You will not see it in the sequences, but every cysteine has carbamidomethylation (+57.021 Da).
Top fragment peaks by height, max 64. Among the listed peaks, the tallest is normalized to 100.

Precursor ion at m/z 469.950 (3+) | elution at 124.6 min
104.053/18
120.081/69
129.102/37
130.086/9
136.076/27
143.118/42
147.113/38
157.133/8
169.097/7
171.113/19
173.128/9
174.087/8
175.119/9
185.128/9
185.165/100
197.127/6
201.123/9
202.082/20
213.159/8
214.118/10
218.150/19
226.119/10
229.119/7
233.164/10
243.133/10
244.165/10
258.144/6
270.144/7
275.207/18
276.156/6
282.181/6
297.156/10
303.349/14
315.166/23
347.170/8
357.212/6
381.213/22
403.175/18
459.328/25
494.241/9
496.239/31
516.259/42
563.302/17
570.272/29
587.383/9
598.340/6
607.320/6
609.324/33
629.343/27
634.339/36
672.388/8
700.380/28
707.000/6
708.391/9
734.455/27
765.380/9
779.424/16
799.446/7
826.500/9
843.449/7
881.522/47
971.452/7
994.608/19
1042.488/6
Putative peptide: LVNSLFFQAIKK
Certainty: 0.80
Next best: LVNSLFFQALKK (0.20)
The sequence fits with Ile and with Leu.
Peaks accounted for (first sequence):
y1: 147.113
y2: 275.207
y4: 459.328
y5: 587.383
y6: 734.455
y7: 881.522
y8: 994.608
y10++: 598.340
b2: 213.159
y1-H2O: 129.102
y1-NH3: 130.086
a2: 185.165
NSL-H2O internal: 297.156
NSL internal: 315.166
FQA internal: 347.170
FFQA internal: 494.241
imm F: 120.081

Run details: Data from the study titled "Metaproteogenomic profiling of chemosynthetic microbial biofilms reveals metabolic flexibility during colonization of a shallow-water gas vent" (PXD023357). Experimental condition: organism: microbial mat metagenome (Epsilon- and Gammaproteobacteria); material: filamentous microbial biofilm; setting: shallow-water marine gas vent, about 3 m depth; extract: total protein, Laemmli buffer and urea, in-gel trypsin digest; method: label-free nanoLC-MS/MS, C18, Q Exactive HF, data-dependent acquisition. The digestion used trypsin.